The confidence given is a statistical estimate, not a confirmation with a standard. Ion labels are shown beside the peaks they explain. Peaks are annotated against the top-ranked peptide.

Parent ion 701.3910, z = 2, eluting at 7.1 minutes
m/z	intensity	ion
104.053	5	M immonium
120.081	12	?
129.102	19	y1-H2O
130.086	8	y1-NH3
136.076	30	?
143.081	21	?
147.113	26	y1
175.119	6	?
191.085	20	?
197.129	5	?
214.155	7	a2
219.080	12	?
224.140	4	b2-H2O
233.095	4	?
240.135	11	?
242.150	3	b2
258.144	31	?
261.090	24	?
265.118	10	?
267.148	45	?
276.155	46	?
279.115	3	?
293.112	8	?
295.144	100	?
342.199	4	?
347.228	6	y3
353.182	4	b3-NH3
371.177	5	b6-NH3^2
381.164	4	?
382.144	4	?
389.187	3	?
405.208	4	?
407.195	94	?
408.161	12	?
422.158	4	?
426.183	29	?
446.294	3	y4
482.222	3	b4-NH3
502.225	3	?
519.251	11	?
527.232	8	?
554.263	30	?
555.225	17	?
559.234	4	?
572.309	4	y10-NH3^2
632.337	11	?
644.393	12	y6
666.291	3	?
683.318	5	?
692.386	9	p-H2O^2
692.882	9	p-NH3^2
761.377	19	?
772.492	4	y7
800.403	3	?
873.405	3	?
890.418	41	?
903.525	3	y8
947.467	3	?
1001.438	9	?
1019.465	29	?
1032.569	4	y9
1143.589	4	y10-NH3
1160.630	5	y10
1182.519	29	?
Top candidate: QLQEMKPTVSLK, probability 90%
Mods: none; Calculated monoisotopic mass: 1400.7697 Da; Mass error: -1.6 ppm; Bonds covered: 8 of 11; Precursor neutral mass: 1400.767 Da; Order not fixed by the main ion series: Q1-L2, P7-T8, S10-L11

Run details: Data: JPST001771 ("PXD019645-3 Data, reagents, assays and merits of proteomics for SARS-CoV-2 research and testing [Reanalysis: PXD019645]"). Recorded for this sample: material: cells. Cleaved with trypsin. These spectra were measured on Orbitrap Fusion Lumos.